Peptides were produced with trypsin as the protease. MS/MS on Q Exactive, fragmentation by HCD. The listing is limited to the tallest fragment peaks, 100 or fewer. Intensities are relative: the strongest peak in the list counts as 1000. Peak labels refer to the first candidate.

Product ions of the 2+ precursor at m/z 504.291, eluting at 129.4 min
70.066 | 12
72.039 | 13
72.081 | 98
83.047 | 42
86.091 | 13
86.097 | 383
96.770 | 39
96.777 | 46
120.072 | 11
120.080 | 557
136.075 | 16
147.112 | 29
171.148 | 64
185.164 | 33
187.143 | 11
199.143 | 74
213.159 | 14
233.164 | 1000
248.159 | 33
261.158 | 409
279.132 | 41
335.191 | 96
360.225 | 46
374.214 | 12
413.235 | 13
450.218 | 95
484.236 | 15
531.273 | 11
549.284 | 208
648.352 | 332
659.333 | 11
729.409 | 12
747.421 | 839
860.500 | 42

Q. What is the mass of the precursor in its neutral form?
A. Applying (m/z − 1.00728) × 2 yields 1006.567 Da.

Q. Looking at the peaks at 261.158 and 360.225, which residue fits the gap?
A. The residue mass of valine (V) is 99.068, which matches the gap of 99.067.

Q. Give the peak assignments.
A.
147.112,y1 +K
248.159,y2 +T
335.191,y3 +S
450.218,y4 +D
549.284,y5 +V
648.352,y6 +V
747.421,y7 +V
374.214,y7^2+
860.500,y8 +I
261.158,b2 +FI
360.225,b3 +V
531.273,y5-H2O
729.409,y7-H2O
233.164,a2
171.148,int(VV-CO)
185.164,int(IV-CO)
199.143,int(VV)
213.159,int(IV)
413.235,int(VVVD)
72.081,V immonium
86.097,L/I immonium
120.080,F immonium

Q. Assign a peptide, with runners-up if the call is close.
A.
1) FIVVVDSTK - near certain

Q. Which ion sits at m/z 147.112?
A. m/z 147.112 is labelled y1, which refers to the last residue (K), charge 1+.

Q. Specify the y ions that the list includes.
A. y1, y2, y3, y4, y5, y6, y7 and y8.

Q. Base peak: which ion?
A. That peak, m/z 233.164, is a2: the first 2 residues (FI), charge 1+, minus CO.